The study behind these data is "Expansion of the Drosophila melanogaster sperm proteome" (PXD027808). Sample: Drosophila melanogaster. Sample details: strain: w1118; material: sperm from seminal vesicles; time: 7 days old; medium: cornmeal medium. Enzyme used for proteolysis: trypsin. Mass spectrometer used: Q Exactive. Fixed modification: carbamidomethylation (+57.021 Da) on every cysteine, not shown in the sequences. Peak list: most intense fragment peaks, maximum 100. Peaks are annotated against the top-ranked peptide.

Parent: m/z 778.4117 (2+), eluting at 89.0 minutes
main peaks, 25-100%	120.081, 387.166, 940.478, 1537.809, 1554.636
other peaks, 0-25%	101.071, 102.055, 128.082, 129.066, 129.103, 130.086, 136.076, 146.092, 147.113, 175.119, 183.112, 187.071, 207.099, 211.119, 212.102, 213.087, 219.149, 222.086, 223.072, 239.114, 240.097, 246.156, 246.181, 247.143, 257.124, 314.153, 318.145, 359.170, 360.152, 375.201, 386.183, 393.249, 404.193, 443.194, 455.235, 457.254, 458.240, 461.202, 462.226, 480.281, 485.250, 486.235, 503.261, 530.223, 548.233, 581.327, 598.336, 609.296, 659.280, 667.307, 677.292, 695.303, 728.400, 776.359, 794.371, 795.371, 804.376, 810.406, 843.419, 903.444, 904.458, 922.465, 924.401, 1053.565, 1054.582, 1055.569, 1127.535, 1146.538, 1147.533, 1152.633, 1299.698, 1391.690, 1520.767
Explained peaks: 101.071 (a1), 120.081 (F immonium), 129.103 (y1-H2O), 130.086 (y1-NH3), 147.113 (y1), 213.087 (int(PD)), 219.149 (int(FV-CO)), 239.114 (b2-H2O), 240.097 (b2-NH3), 246.181 (y2), 247.143 (int(FV)), 257.124 (b2), 386.183 (b3-H2O), 387.166 (b3-NH3), 393.249 (y3), 404.193 (b3), 461.202 (int(PDFT)), 462.226 (y8-NH3++), 480.281 (y4), 485.250 (b4-H2O), 486.235 (b4-NH3), 503.261 (b4), 548.233 (int(PDFTS)), 581.327 (y5), 598.336 (b5-H2O), 695.303 (int(PDFTSF)), 728.400 (y6), 810.406 (b7-H2O), 843.419 (y7), 922.465 (y8-H2O), 940.478 (y8), 1053.565 (y9), 1146.538 (b10-NH3), 1152.633 (y10), 1299.698 (y11), 1391.690 (b12-H2O)
Hits:
1. QQFVIPDFTSFVK - confident
Formula: C75H110N16O20
Calculated monoisotopic mass: 1554.8082 Da
Error: +0.4 ppm
Explained intensity: 66%
Bonds covered: 11 of 12
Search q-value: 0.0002
Likely interfering peptide: AFVHWYVGEGMEEGEFSEAR (3+, m/z 777.34): 175.119 (y1), 246.156 (y2), 375.201 (y3), 609.296 (y5), 903.444 (b7), 924.401 (y8)